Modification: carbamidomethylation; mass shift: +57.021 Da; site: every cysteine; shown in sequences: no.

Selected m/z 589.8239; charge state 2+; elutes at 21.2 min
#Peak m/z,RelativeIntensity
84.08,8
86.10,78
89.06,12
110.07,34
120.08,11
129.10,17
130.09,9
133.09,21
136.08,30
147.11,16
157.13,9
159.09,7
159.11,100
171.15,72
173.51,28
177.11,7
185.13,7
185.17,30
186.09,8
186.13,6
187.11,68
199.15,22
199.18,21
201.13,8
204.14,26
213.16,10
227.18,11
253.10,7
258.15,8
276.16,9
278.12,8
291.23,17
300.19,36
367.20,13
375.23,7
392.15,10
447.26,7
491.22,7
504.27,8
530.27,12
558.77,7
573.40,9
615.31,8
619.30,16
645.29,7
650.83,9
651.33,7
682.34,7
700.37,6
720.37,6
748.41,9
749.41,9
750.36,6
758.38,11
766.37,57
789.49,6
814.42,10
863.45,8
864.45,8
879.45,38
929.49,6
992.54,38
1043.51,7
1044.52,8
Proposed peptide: SVLLFDEVEK (99%)
PTMs: none
Calculated monoisotopic mass: 1177.6231 Da
Mass error: +8.6 ppm
Matched intensity: 54%
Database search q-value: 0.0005
Organism: Saccharomyces cerevisiae
Peptide ends: one end was not made by the enzyme
Residues the ladder does not order: S1-V2
Interpreted peaks:
y1 +K 147.11
y2 +E 276.16
y3 +V 375.23
y4 +E 504.27
y5 +D 619.30
y6 +F 766.37
y7 +L 879.45
y8 +L 992.54
b2 +SV 187.11
b3 +L 300.19
y1-H2O 129.10
y1-NH3 130.09
y2-H2O 258.15
a2 159.11
internal VL-CO 185.17
internal LL-CO 199.18
internal VL 213.16
internal LL 227.18
internal FDE 392.15
internal FDEV 491.22
imm(K-NH3) 84.08
imm(L/I) 86.10
imm(F) 120.08

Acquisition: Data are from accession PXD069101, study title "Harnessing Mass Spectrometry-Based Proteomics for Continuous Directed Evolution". Organism: Saccharomyces cerevisiae. Conditions of this sample: method: nano C18 LC, Orbitrap Fusion DDA, label-free. Digestion: trypsin. Fragmentation type: HCD.